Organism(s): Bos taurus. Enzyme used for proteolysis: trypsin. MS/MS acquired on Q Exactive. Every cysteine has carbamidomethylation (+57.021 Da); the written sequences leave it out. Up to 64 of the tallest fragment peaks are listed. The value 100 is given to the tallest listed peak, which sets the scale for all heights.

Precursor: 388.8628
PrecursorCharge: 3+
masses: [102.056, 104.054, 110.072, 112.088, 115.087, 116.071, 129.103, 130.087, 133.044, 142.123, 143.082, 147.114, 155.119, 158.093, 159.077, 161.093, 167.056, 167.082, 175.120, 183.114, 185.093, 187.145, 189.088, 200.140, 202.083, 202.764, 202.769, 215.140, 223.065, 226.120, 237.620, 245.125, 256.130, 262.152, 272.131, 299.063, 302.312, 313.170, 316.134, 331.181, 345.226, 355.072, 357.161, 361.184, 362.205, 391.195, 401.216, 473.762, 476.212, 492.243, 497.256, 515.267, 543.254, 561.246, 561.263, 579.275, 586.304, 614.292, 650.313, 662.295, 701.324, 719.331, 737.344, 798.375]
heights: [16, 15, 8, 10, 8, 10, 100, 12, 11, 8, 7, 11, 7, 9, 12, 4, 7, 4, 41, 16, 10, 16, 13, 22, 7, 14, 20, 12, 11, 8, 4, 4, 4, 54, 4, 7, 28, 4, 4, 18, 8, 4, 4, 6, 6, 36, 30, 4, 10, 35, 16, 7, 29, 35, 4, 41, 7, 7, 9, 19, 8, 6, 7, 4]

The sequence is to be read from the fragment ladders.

Precursor m/z 388.8628 at 3+ works out to 1163.567 Da neutral mass.

For the y series, read from the C-terminus and start from water plus a proton (19.018):
y1 175.120: +156.102 = R
y2 262.152: +87.032 = S
y3 391.195: +129.043 = E
y4 492.243: +101.048 = T
y5 579.275: +87.032 = S
y6 650.313: +71.038 = A
y7 737.344: +87.031 = S
Last y ion to MH+: 427.23 = a gap of unknown composition

b ladder from the N-terminus, baseline proton = 1.007:
b2 200.140: +199.133 = possibly A + K
b3 331.181: +131.041 = M
b5 515.267: +184.086 = possibly P + S
b6 586.304: +71.037 = A

Joining the ladders at b 331.181 and y 737.344: 97.06 = P

Putting the steps together: <gap 199.133>MPSASTESR. This is not a full sequence.

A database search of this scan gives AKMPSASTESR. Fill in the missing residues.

199.133 = AK (calculated 199.132)
Peptide mass: 1163.560 Da (calculated).

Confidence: 0.99
Ion assignments:
102.056	E immonium
104.054	M immonium
112.088	R-NH3 immonium
158.093	y1-NH3+
175.120	y1+
183.114	b2-NH3+
200.140	b2+
237.620	y4-H2O++
245.125	y2-NH3+
256.130	internal PSA
262.152	y2+
313.170	b3-H2O+
316.134	internal MPS
331.181	b3+
391.195	y3+
492.243	y4+
497.256	b5-H2O+
515.267	b5+
561.263	y5-H2O+
579.275	y5+
586.304	b6+
650.313	y6+
719.331	y7-H2O+
737.344	y7+